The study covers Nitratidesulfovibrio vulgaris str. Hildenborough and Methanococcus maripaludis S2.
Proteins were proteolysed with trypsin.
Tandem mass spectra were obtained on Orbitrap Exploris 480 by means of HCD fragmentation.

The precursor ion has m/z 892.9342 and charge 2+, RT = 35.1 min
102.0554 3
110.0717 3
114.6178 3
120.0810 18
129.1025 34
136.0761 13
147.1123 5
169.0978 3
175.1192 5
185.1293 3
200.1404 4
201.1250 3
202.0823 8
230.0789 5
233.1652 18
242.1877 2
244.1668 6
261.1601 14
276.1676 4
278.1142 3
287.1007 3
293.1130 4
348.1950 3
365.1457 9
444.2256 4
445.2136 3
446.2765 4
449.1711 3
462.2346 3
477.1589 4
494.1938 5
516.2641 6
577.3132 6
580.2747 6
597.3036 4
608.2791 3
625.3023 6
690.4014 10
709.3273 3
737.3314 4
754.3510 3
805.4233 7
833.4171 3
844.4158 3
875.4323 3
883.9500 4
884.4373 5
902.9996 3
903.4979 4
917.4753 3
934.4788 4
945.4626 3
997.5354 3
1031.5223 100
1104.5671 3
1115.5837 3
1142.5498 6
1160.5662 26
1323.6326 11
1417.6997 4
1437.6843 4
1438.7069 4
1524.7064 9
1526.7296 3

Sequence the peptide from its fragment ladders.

A precursor at m/z 892.9342 with charge 2+ means a neutral mass of 1783.854 Da.

y ladder from the C-terminus, baseline water + proton = 19.018:
y1 175.1192: +156.1014 = R
y2 276.1676: +101.0484 = T
y4 446.2765: +170.1089 = a gap, perhaps A + V, or G + L/I
y5 577.3132: +131.0367 = M
y6 690.4014: +113.0882 = L/I
y7 805.4233: +115.0219 = D
y8 934.4788: +129.0555 = E
y9 1031.5223: +97.0435 = P
y10 1160.5662: +129.0439 = E
y11 1323.6326: +163.0664 = Y
y12 1437.6843: +114.0517 = N
y13 1524.7064: +87.0221 = S
From: last y ion; to: whole peptide (MH+); difference: 260.15 = a gap, perhaps F + L/I

The b ladder begins at 1.007 (a proton) and is read from the N-terminus:
b2 261.1601: +260.1528 = a gap, perhaps F + L/I
b3 348.1950: +87.0349 = S
b4 462.2346: +114.0396 = N
b5 625.3023: +163.0677 = Y
b6 754.3510: +129.0487 = E

So far the sequence reads <gap 260.1528>SNYEPEDLM<gap 170.1089>TR, with masses in place of the unread parts. Any L could be I.

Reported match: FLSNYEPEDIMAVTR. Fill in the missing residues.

FL accounts for the 260.1528 gap (calc. 260.152).
AV accounts for the 170.1089 gap (calc. 170.106).
Calculated mass 1783.845 Da; observed 1783.854 Da.

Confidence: near certain
Ions assigned:
imm E	102.0554
imm F	120.0810
imm Y	136.0761
y1+	175.1192
int LS	201.1250
int SN	202.0823
a2+	233.1652
b2+	261.1601
y2+	276.1676
int NY	278.1142
int YE	293.1130
b3+	348.1950
int SNY	365.1457
b4-H2O+	444.2256
b4-NH3+	445.2136
y4+	446.2765
b4+	462.2346
int SNYE	494.1938
y9++	516.2641
y5+	577.3132
a5+	597.3036
b5-NH3+	608.2791
b5+	625.3023
y6+	690.4014
b6+	754.3510
y7+	805.4233
y8+	934.4788
y9+	1031.5223
y10-H2O+	1142.5498
y10+	1160.5662
y11+	1323.6326
y12+	1437.6843
y13+	1524.7064